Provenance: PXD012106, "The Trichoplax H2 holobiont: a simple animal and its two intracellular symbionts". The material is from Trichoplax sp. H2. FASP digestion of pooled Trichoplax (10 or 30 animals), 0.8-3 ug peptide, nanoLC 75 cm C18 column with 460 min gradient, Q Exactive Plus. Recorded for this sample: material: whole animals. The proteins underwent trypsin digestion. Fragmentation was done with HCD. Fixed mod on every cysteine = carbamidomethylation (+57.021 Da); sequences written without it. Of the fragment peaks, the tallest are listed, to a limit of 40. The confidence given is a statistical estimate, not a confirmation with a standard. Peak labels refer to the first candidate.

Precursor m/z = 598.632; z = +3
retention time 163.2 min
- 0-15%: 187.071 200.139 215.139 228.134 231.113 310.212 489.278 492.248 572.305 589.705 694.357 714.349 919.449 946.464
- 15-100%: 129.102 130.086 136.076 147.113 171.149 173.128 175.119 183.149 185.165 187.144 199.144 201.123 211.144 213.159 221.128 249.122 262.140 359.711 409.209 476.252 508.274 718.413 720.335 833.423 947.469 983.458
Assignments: 147.11 [y1 +K], 262.14 [y2 +D], 409.21 [y3 +F], 508.27 [y4 +V], 718.41 [y6 +PI], 359.71 [y6++], 199.14 [b2 +VV], 129.10 [y1-H2O], 130.09 [y1-NH3], 171.15 [a2], 310.21 [internal PIV], 572.31 [internal PIVFD]
ID: VVEESTSDTQPIVFDK - 0.90
Theoretical neutral mass: 1792.8731 Da; Bond coverage: 6 of 15; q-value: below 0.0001; Protein match: Clathrin heavy chain (TRIADDRAFT_51044, B3SAN9); Neutral mass: 1792.874 Da